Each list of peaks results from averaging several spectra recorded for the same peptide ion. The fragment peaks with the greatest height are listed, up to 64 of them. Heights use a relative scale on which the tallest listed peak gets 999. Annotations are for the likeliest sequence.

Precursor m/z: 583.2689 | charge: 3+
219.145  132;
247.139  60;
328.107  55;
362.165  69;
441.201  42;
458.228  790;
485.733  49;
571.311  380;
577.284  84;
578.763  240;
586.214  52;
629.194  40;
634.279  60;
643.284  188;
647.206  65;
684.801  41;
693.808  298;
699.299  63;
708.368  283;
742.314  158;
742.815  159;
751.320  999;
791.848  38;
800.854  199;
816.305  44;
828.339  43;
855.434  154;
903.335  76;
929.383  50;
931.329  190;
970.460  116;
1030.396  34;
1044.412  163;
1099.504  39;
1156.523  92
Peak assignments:
458.23: y4
571.31: y5
708.37: y6
855.43: y7
970.46: y8
485.73: y8++
1099.50: y9
1156.52: y10
578.76: y10++
643.28: y11++
693.81: y12++
751.32: y13++
800.85: y14++
247.14: b2
362.17: b3
441.20: y4-NH3
634.28: y11-H2O++
684.80: y12-H2O++
742.31: y13-H2O++
791.85: y14-H2O++
219.15: a2
742.82: y13-H2O++ isotope
Best hit: FVDTEGEDFHLPEGR
Match probability: 99%
Elemental formula: C77H110N20O27; Monoisotopic mass: 1746.7849 Da; Share of listed intensity explained: 83%; Residues the ladder does not order: P12-R15

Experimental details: Species of origin: Zea mays. Fragmentation by CID.